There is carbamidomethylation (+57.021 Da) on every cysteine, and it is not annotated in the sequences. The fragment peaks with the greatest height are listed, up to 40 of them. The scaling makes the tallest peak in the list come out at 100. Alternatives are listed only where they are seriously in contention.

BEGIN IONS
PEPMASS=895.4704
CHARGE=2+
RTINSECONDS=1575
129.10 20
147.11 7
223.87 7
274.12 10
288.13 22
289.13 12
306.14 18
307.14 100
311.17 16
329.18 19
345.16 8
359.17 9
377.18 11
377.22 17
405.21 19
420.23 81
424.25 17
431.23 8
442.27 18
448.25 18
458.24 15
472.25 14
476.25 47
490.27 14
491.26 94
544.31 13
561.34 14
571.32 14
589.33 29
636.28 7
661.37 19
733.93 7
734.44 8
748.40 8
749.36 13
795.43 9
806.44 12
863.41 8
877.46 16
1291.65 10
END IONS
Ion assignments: y1-H2O+ at 129.10; b14-H2O++ at 749.36; y7+ at 806.44; y11+ at 1291.65; y14++ at 795.43; y1+ at 147.11
Assignment: AELGKDLQEPEFSAKK - strong, 90%
Modified residues: none; Elemental formula: C79H128N20O27; Theoretical neutral mass: 1788.9258 Da; Precursor mass error: +0.3 ppm; Intensity explained: 9%; Bond coverage: 4 of 15; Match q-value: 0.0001; Protein match: Histamine N-methyltransferase (HNMT, P50135); Observed mass: 1788.926 Da

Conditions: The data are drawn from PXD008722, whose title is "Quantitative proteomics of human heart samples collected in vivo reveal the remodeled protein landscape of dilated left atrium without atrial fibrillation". Biological source: Homo sapiens. Sample details: material: right atrium biopsy; clinical group: mitral valve regurgitation; fraction: 10. Digestion protease: trypsin. Fragmentation was carried out by HCD, with Q Exactive as the instrument.